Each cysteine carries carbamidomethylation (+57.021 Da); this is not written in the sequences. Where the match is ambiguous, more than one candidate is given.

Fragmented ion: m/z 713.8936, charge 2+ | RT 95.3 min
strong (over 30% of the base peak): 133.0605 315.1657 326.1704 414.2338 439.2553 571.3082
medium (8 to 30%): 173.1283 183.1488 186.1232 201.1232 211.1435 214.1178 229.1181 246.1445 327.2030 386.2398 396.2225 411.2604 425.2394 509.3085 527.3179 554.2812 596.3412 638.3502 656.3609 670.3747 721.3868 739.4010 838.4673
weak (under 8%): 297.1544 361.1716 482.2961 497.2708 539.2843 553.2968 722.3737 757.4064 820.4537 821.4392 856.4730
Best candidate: SLNVLETVPIDLN
Match confidence: 0.99
Calculated monoisotopic mass: 1425.7715 Da | Precursor mass error: +0.8 ppm | Bonds covered: 10 of 12 | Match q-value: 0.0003 | Species: Sordaria macrospora | Precursor neutral mass: 1425.773 Da
Identified fragments: 571.31 is y5; 326.17 is int. PID; 133.06 is y1; 439.26 is int. PIDL; 315.17 is b3; 414.23 is b4; 201.12 is b2; 183.15 is int. PI-CO; 229.12 is y2-NH3; 411.26 is int. TVPI; 739.40 is b7-H2O; 838.47 is b8-H2O; 554.28 is y5-NH3; 211.14 is int. PI; 246.14 is y2; 396.22 is b4-H2O; 527.32 is b5; 173.13 is a2; 425.24 is int. VPID; 386.24 is a4; 638.35 is b6-H2O; 509.31 is b5-H2O; 670.37 is y6; 327.20 is int. LNV; 214.12 is int. NV; 656.36 is b6; 186.12 is int. NV-CO; 553.30 is y5-H2O; 361.17 is y3; 757.41 is b7; 856.47 is b8; 297.15 is b3-H2O

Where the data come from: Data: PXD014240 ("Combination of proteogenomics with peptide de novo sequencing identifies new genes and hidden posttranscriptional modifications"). This sample is of Sordaria macrospora origin. Sample conditions: strain: R19027 (wild type); genotype: wild type; genome: PRJNA391581; material: mycelium; time: 7 days; medium: BMM liquid medium; method: trypsin digestion, pH 8. Digestion enzyme: trypsin.